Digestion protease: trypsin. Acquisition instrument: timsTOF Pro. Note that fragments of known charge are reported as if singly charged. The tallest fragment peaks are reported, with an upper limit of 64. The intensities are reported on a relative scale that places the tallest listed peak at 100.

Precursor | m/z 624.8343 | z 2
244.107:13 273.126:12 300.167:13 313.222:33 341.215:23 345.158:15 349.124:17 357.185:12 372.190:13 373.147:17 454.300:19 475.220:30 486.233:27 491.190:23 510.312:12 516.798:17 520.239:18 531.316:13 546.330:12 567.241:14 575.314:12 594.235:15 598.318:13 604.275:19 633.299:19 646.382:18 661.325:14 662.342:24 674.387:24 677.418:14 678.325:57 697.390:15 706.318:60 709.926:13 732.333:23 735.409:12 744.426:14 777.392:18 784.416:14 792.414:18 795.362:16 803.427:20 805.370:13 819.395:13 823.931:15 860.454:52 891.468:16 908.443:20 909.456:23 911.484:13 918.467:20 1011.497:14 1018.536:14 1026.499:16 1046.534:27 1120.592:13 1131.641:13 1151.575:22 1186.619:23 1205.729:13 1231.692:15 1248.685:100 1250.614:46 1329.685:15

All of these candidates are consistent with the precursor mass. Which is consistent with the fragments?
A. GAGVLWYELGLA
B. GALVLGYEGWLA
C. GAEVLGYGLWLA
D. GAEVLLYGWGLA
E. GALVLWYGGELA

B

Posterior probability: 99%
Peaks accounted for:
| m/z | ion |
|---|---|
| 795.362 | y7 |
| 908.443 | y8 |
| 1120.592 | y10 |
| 341.215 | b4 |
| 454.300 | b5 |
| 674.387 | b7 |
| 803.427 | b8 |
| 860.454 | b9 |
| 1046.534 | b10 |
| 313.222 | a4 |
| 1018.536 | a10 |